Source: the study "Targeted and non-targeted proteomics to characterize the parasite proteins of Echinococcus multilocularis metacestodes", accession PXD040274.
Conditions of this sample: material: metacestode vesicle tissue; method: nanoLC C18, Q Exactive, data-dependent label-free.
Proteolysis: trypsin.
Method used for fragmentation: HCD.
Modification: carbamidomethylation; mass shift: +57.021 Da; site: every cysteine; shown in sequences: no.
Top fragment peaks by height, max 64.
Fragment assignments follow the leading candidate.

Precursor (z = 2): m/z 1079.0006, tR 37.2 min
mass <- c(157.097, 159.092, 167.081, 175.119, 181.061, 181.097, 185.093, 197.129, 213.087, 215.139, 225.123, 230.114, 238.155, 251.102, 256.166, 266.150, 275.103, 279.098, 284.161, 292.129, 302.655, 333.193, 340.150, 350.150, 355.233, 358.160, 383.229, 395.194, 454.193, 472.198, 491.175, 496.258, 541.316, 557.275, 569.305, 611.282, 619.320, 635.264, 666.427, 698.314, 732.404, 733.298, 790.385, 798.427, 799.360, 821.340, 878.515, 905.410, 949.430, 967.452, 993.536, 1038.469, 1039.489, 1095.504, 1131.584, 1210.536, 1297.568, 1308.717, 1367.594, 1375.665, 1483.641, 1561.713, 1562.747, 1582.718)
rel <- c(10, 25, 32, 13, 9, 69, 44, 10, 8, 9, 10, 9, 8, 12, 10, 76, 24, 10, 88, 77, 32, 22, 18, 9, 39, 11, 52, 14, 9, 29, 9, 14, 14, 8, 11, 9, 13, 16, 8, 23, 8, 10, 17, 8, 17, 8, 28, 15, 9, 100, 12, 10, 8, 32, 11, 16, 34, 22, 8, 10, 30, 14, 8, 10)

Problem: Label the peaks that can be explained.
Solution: y2 +WK at 333.19, y3 +Y at 496.26, y4 +D at 611.28, y5 +S at 698.31, y6 +T at 799.36, y8 +PA at 967.45, y10 +GA at 1095.50, y11 +D at 1210.54, y12 +S at 1297.57, y13 +W at 1483.64, y14 +V at 1582.72, b2 +YQ at 292.13, y8-H2O at 949.43, b2-NH3 at 275.10, b5-H2O at 557.28, int PSV-H2O at 266.15, int PSV at 284.16, int PSVV at 383.23, int PSVVW at 569.31, int PATSDY at 635.26, imm W at 159.09

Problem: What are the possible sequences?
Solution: YQPSVVWSDGAPATSDYWK
Certainty: confident
Other candidates: none